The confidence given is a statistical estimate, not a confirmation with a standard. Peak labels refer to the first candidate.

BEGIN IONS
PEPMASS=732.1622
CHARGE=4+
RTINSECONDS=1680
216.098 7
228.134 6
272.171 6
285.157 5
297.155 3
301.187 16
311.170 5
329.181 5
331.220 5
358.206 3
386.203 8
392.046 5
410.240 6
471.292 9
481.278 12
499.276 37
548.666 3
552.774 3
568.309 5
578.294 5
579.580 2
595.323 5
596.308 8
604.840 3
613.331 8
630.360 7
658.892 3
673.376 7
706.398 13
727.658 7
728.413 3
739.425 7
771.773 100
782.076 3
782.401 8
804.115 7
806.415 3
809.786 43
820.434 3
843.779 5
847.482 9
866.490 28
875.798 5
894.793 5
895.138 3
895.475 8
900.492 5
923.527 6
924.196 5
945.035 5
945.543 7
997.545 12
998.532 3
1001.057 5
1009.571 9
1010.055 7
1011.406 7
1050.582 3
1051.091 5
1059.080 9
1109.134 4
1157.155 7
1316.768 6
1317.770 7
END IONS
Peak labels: y2 331.220, y7 900.492, y8 997.545, y8²⁺ 499.276, y16²⁺ 945.035, y16³⁺ 630.360, y17²⁺ 1009.571, y17³⁺ 673.376, y18³⁺ 706.398, y19³⁺ 739.425, y20²⁺ 1157.155, y20³⁺ 771.773, y21³⁺ 809.786, y22³⁺ 847.482, y23³⁺ 866.490, b3 216.098, b4 329.181, b5 386.203, b7 613.331, y17-NH3²⁺ 1001.057, y18-NH3²⁺ 1050.582, b4-H2O 311.170, b6-H2O 481.278, b7-H2O 595.323, b7-NH3 596.308, a4 301.187, a5 358.206, precursor-H2O⁴⁺ 727.658, internal LN 228.134, internal GLN 285.157, internal NPVV 410.240, y16²⁺ iso1 945.543, y18-NH3²⁺ iso1 1051.091
Hits: {"ASGLGLNPVVEGQNLRIPIPPLTEERR": "90%"}
Mods: none
Calculated monoisotopic mass: 2924.6196 Da
Precursor error: +0.0 ppm
Bonds covered: 12 of 26
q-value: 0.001
Source protein: Ribosome-recycling factor (frr, B8GWS0)
Location: 87-113
Species: Caulobacter vibrioides
Observed mass: 2924.620 Da

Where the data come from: The sample was taken from Caulobacter vibrioides NA1000. Sample conditions: strain: NA1000; material: cells; genotype: wild type; time: exponential phase; medium: PYE; extract: SCX fraction, IMAC phosphopeptide enrichment. The proteins were cleaved with trypsin. The instrument in this experiment was Q Exactive; ions were fragmented by HCD.